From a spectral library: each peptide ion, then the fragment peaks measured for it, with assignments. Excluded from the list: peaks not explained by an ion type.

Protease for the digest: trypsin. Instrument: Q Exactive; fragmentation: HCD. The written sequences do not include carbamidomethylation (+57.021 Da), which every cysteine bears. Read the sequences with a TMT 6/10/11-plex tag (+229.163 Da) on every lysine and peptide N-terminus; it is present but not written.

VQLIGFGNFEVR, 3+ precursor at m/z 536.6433
- (101.071 m/z, 3) <imm(Q)>
- (112.087 m/z, 3) <imm(R-NH3)>
- (120.081 m/z, 100) <imm(F)>
- (158.092 m/z, 6) <y1-NH3>
- (172.071 m/z, 5) <int(GN)>
- (175.119 m/z, 24) <y1>
- (177.102 m/z, 20) <int(GF-CO)>
- (205.097 m/z, 8) <int(GF)>
- (230.170 m/z, 14) <intact tag>
- (234.123 m/z, 2) <int(NF-CO)>
- (249.123 m/z, 2) <int(FE-CO)>
- (257.160 m/z, 5) <y2-NH3>
- (262.118 m/z, 4) <int(NF)>
- (274.187 m/z, 26) <y2>
- (277.118 m/z, 4) <int(FE)>
- (301.243 m/z, 8) <a1>
- (319.140 m/z, 6) <int(FGN)>
- (329.238 m/z, 26) <b1>
- (385.219 m/z, 2) <y3-H2O>
- (391.161 m/z, 2) <int(NFE)>
- (403.229 m/z, 6) <y3>
- (429.302 m/z, 7) <a2>
- (448.182 m/z, 2) <int(GNFE)>
- (457.297 m/z, 98) <b2>
- (542.386 m/z, 20) <a3>
- (550.298 m/z, 8) <y4>
- (570.381 m/z, 67) <b3>
- (647.313 m/z, 2) <y5-NH3>
- (655.471 m/z, 2) <a4>
- (664.341 m/z, 7) <y5>
- (683.465 m/z, 9) <b4>
- (704.336 m/z, 3) <y6-NH3>
- (721.362 m/z, 26) <y6>
- (740.486 m/z, 16) <b5>
- (868.430 m/z, 6) <y7>
- (908.426 m/z, 3) <y8-NH3>
- (925.451 m/z, 37) <y8>
- (1038.536 m/z, 2) <y9>
Estimated confidence: near certain

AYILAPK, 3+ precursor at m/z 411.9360
- (136.076 m/z, 7) <imm(Y)>
- (230.170 m/z, 54) <intact tag>
- (237.167 m/z, 57) <y2^2>
- (273.212 m/z, 12) <a1>
- (301.207 m/z, 41) <b1>
- (376.275 m/z, 82) <y1>
- (436.276 m/z, 17) <a2>
- (464.270 m/z, 100) <b2>
- (473.328 m/z, 98) <y2>
- (544.365 m/z, 8) <y3>
- (549.359 m/z, 24) <a3>
- (577.354 m/z, 96) <b3>
- (662.443 m/z, 4) <a4>
- (690.439 m/z, 29) <b4>
- (761.476 m/z, 3) <b5>
Estimated confidence: near certain